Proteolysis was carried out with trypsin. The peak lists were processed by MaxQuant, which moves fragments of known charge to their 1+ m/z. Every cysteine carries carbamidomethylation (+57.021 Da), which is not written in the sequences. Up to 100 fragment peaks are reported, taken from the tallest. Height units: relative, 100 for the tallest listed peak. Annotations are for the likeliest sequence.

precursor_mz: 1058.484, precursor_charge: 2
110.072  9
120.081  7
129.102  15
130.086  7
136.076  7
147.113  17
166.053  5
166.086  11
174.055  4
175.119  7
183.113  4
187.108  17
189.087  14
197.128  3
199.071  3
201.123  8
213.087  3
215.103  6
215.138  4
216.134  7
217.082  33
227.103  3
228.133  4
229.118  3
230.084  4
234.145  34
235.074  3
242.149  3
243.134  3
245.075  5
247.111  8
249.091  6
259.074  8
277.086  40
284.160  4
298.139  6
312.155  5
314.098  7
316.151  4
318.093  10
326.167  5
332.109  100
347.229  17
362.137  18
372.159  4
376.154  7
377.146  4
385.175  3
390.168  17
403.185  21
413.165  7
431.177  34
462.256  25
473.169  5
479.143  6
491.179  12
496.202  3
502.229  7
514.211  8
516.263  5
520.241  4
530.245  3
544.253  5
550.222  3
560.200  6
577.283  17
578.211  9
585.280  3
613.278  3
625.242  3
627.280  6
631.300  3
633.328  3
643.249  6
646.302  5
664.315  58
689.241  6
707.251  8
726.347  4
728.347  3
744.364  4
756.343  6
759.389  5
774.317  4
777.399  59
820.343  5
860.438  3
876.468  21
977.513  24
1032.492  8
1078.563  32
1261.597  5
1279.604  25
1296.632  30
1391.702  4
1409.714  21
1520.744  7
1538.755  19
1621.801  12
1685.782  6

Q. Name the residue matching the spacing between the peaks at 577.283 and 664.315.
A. The match is serine (S): gap 87.032, residue mass 87.032.

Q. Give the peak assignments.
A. y1 +K at 147.113, y2 +S at 234.145, y3 +L at 347.229, y4 +D at 462.256, y5 +D at 577.283, y6 +S at 664.315, y7 +L at 777.399, y8 +V at 876.468, y9 +T at 977.513, y10 +T at 1078.563, y11 +W[+31.9898] at 1296.632, y12 +L at 1409.714, y13 +E at 1538.755, y14 +M[+15.9949] at 1685.782, b2 +SE at 217.082, b3 +D at 332.109, b4 +V at 431.177, b5 +M[+15.9949] at 578.211, b6 +E at 707.251, b7 +L at 820.343, y1-H2O at 129.102, y1-NH3 at 130.086, y2-H2O at 216.134, y6-H2O at 646.302, y7-H2O at 759.389, y11-NH3 at 1279.604, y12-H2O at 1391.702, y13-H2O at 1520.744, y14-CH4SO at 1621.801, b2-H2O at 199.071, b3-H2O at 314.098, b4-H2O at 413.165, b5-CH4SO at 514.211, b5-H2O at 560.200, b6-CH4SO at 643.249, b6-H2O at 689.241, b7-CH4SO at 756.343, a2 at 189.087, a4 at 403.185, a5 at 550.222, int(TV-H2O) at 183.113, int(DV-CO) at 187.108, int(TV) at 201.123, int(DV) at 215.103, int(EL-CO) at 215.138, int(DL) at 229.118, int(EL) at 243.134, int(ED) at 245.075, int(VM[+15.9949]) at 247.111, int(M[+15.9949]E-CO) at 249.091, int(M[+15.9949]E-H2O) at 259.074, int(M[+15.9949]E) at 277.086, int(LSD-H2O) at 298.139, int(LSD) at 316.151, int(SDD) at 318.093, int(DVM[+15.9949]) at 362.137, int(M[+15.9949]EL-H2O) at 372.159, int(VM[+15.9949]E) at 376.154, int(M[+15.9949]EL) at 390.168, int(EDVM[+15.9949]) at 491.179, int(W[+31.9898]TTV) at 520.241

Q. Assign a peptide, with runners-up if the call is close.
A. {"SEDVM[+15.9949]ELW[+31.9898]TTVLSDDLSK": "90%"}

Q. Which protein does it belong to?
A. ER membrane protein complex subunit 2 (LOC118269694, A0A9R0D5U7, Spodoptera frugiperda), residues 28 to 45.

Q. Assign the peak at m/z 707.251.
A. The annotation at m/z 707.251 is b6, which stands for the first 6 residues (SEDVME), charge 1+.